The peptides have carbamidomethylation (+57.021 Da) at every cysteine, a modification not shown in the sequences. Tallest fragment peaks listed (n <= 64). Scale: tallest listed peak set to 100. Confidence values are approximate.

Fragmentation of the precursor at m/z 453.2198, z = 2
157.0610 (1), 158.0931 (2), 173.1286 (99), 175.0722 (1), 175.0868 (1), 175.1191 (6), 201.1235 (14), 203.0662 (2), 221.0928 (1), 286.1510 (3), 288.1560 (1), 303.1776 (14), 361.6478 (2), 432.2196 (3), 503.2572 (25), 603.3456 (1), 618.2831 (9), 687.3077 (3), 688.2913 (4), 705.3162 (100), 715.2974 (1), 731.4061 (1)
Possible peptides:
1. SISDAEQR (confident, 99%)
Modifications: none | Elemental formula: C35H60N12O16 | Error: +0.0 ppm | Intensity explained: 97% | Bonds covered: 6 of 7 | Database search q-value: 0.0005 | Neutral mass: 904.425 Da
Peaks accounted for: y1-NH3 = 158.0931, a2 = 173.1286, int SD-CO = 175.0722, y1 = 175.1191, b2 = 201.1235, int SD = 203.0662, y2-NH3 = 286.1510, b3 = 288.1560, y2 = 303.1776, y3 = 432.2196, y4 = 503.2572, y5 = 618.2831, y6-H2O = 687.3077, y6-NH3 = 688.2913, y6 = 705.3162

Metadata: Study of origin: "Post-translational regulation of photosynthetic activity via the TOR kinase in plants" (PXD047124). The sample was obtained from Nicotiana benthamiana. Sample details: material: leaf; treatment: biotin labelling; time: 30 min; extract: streptavidin enrichment of biotinylated proteins. Enzyme: trypsin. The spectra come from Q Exactive, and fragmentation was by HCD.